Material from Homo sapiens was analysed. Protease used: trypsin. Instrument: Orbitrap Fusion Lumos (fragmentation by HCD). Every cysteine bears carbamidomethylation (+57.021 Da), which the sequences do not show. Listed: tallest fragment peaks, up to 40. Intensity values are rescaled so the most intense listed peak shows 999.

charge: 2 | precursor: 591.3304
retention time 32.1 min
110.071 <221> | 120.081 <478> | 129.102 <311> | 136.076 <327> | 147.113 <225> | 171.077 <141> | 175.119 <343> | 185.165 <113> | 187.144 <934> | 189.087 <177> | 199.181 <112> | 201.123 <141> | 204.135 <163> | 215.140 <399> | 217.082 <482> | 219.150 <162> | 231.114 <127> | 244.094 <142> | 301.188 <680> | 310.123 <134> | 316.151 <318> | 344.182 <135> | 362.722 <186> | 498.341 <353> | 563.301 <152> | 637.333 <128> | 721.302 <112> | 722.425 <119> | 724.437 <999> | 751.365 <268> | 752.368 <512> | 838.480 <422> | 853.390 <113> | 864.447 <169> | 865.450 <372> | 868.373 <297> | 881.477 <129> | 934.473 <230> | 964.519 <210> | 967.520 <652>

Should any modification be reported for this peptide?
No, there is none to report.

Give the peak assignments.
| m/z | ion |
|---|---|
| 175.119 | y1 |
| 187.144 | a2 |
| 215.140 | b2 |
| 344.182 | b3 |
| 362.722 | y6 2+ |
| 498.341 | y4 |
| 724.437 | y6 |
| 838.480 | y7 |
| 967.520 | y8 |

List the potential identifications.
TLENPEPLLR
Confidence: confident

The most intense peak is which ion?
m/z: 724.437 | Ion: y6 | Description: the last 6 residues (PEPLLR), charge 1+

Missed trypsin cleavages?
No missed cleavages.

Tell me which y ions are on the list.
y1, y4, y6, y7 and y8.